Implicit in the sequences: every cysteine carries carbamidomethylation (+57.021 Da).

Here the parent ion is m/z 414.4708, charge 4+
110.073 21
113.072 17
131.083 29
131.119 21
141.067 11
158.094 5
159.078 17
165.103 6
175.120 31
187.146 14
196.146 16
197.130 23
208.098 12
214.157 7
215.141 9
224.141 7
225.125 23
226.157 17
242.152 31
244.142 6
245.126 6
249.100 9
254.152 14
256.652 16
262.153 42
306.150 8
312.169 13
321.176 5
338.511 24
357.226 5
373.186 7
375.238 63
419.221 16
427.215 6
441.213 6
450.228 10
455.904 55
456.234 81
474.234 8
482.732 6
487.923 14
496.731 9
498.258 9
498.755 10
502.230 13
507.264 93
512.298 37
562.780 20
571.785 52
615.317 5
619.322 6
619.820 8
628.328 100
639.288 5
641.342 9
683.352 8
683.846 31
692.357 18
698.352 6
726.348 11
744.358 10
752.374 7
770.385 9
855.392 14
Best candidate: GTLQLESREEHLSR
Confidence in the match: almost certain, 99%
Modifications: none
From protein: Arf-GAP with SH3 domain, ANK repeat and PH domain-containing protein 3 (ASAP3, Q8TDY4)
Measured neutral mass: 1653.854 Da
Order not fixed by the main ion series: G1-T2, S7-R8
Annotated peaks: 110.073 is immonium H; 131.083 is a(2)+; 141.067 is b(2)-H2O+; 158.094 is y(1)-NH3+; 159.078 is b(2)+; 175.120 is y(1)+; 187.146 is internal-TL-CO; 197.130 is internal-TL-H2O; 214.157 is internal-LQ-CO; 215.141 is internal-TL; 242.152 is internal-LQ; 244.142 is y(2)-H2O+; 245.126 is y(2)-NH3+; 254.152 is b(3)-H2O+; 256.652 is y(4)++; 262.153 is y(2)+; 312.169 is y(5)-H2O++; 321.176 is y(5)++; 338.511 is y(8)+++; 357.226 is y(3)-H2O+; 373.186 is internal-ESR; 375.238 is y(3)+; 419.221 is y(10)+++; 498.258 is y(8)-H2O++; 498.755 is y(8)-H2O++ isotope; 502.230 is internal-ESRE; 507.264 is y(8)++; 512.298 is y(4)+; 562.780 is y(9)-H2O++; 571.785 is y(9)++; 619.322 is y(10)-H2O++; 619.820 is y(10)-NH3++; 628.328 is y(10)++; 641.342 is y(5)+; 683.352 is y(11)-H2O++; 683.846 is y(11)-NH3++; 692.357 is y(11)++; 752.374 is y(6)-H2O+; 770.385 is y(6)+

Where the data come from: The sample derives from Homo sapiens. Proteolytic enzyme: trypsin. The experiment used HCD for fragmentation.